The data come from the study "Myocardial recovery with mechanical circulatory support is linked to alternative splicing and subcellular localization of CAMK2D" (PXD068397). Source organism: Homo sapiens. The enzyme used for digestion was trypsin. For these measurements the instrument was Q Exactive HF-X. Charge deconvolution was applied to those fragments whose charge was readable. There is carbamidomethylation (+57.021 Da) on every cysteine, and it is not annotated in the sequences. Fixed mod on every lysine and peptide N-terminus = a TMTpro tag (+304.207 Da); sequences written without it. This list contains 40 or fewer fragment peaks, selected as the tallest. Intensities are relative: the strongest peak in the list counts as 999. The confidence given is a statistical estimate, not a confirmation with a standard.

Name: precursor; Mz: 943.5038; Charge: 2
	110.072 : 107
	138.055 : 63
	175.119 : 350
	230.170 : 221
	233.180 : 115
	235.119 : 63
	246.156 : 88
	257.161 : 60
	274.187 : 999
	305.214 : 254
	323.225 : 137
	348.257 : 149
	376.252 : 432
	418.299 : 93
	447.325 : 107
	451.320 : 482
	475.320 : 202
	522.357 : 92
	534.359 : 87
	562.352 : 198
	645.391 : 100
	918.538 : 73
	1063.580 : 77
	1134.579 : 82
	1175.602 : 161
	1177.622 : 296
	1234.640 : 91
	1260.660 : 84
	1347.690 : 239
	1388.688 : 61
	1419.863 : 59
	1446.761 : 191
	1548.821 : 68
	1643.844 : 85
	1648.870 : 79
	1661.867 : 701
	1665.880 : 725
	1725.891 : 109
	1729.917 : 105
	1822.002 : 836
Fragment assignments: 274.187 y2, 376.252 b1, 175.119 y1, 1177.622 y11, 305.214 whole tag, 1347.690 y13-CH4SO, 475.320 b2, 562.352 b3, 1446.761 y14-CH4SO, 348.257 a1, 447.325 a2, 645.391 b4-CH4SO, 534.359 a3, 1260.660 y12-CH4SO, 1063.580 b8-CH4SO, 1548.821 b13-CH4SO, 257.161 y2-NH3
Matches:
1. AVSM(ox)PSFSILGSDVR	highly likely
Theoretical neutral mass: 1884.9940 Da
Explained intensity: 46%
Bond coverage: 6 of 14
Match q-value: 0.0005
Precursor neutral mass: 1884.993 Da